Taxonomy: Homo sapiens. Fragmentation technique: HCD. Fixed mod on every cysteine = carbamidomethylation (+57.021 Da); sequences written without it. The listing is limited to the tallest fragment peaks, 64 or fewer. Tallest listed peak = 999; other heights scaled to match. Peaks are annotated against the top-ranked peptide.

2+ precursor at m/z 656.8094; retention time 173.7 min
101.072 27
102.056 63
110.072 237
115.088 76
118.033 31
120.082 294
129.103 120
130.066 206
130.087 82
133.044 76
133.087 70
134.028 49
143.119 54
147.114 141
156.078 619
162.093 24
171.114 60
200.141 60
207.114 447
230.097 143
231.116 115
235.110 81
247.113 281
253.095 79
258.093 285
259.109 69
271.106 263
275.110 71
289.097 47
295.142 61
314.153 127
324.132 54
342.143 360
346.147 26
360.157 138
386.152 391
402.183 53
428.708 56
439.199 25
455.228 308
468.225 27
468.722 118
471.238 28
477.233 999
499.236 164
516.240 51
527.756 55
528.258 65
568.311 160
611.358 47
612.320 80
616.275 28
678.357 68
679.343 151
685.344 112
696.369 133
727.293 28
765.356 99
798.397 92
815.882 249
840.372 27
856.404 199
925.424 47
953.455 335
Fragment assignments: 156.078 y1+ | 271.106 y2+ | 342.143 y3+ | 455.228 y4+ | 568.311 y5+ | 696.369 y6+ | 856.404 y7+ | 428.708 y7++ | 953.455 y8+ | 477.233 y8++ | 527.756 y9++ | 259.109 b2+ | 360.157 b3+ | 253.095 y2-H2O+ | 324.132 y3-H2O+ | 678.357 y6-H2O+ | 679.343 y6-NH3+ | 468.225 y8-H2O++ | 468.722 y8-NH3++ | 439.199 b4-H2O+ | 727.293 b6-H2O+ | 840.372 b7-H2O+ | 231.116 a2+ | 230.097 internal PC-CO | 258.093 internal PC | 289.097 internal CQ | 386.152 internal PCQ | 402.183 internal CQL | 499.236 internal PCQL | 612.320 internal PCQLL | 101.072 immonium Q | 110.072 immonium H | 120.082 immonium F | 133.044 immonium C(cam) | 528.258 y9++ isotope
Putative peptide: [Gln->pyro-Glu]-QFTPCQLLADH, probability 99%
Calculated mass: 1311.5918 Da; Explained intensity: 68%; From protein: Trifunctional enzyme subunit alpha, mitochondrial (HADHA, P40939); Protein positions: 743-753; Organism: Homo sapiens; Measured neutral mass: 1311.604 Da; Residues the ladder does not order: Q1-F2